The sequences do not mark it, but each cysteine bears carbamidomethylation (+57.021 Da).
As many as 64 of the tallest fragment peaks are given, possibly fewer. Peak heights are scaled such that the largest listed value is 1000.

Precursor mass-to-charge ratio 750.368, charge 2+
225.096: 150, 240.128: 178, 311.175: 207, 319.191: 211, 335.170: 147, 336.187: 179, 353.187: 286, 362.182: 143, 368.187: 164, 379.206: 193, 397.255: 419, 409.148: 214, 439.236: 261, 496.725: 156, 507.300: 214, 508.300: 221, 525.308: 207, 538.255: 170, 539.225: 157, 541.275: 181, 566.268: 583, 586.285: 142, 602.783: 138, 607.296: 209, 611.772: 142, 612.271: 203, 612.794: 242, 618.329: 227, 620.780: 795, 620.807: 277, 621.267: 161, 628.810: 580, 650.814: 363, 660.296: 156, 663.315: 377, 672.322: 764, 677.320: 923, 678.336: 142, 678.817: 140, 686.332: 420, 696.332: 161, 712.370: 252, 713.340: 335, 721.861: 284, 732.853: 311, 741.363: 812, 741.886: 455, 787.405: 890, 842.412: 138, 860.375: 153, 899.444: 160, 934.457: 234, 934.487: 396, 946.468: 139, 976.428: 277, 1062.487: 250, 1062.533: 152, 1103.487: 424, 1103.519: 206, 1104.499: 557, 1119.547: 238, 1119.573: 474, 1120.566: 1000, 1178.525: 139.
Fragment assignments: 397.255 [y_3 +HLK] | 525.308 [y_4 +Q] | 787.405 [y_6 +FD] | 934.487 [y_7 +F] | 1062.533 [y_8 +Q] | 1119.547 [y_9 +G] | 628.810 [y_10 2+ +H] | 672.322 [y_11 2+ +S] | 721.861 [y_12 2+ +V] | 566.268 [b_6] | 713.340 [b_7 +F] | 1103.487 [b_10 +FDQ] | 620.780 [b_11 2+ +H] | 677.320 [b_12 2+ +L] | 507.300 [y_4-H2O] | 663.315 [y_11-H2O 2+] | 611.772 [b_11-H2O 2+] | 612.271 [b_11-NH3 2+] | 741.363 [precursor-H2O 2+] | 225.096 [int SH] | 379.206 [int QHL] | 1104.499 [b_10 iso1]
Candidate sequences: {"GVSHGQFFDQHLK": 0.99}
Calculated mass: 1498.7317 Da | Explained intensity: 49% | Cleavages seen: 11 of 12 | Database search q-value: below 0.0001 | Protein match: Alpha-1,3-mannosyl-glycoprotein 2-beta-N-acetylglucosaminyltransferase (MGAT1, P26572) | Location: 318-330 | Protein's organism: Homo sapiens | Neutral mass: 1498.721 Da

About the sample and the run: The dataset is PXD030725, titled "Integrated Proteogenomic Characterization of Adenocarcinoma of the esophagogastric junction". The sample originates from Homo sapiens. Experimental condition: material: esophagogastric junction tissue. Protease for the digest: trypsin. The data come from autoflex.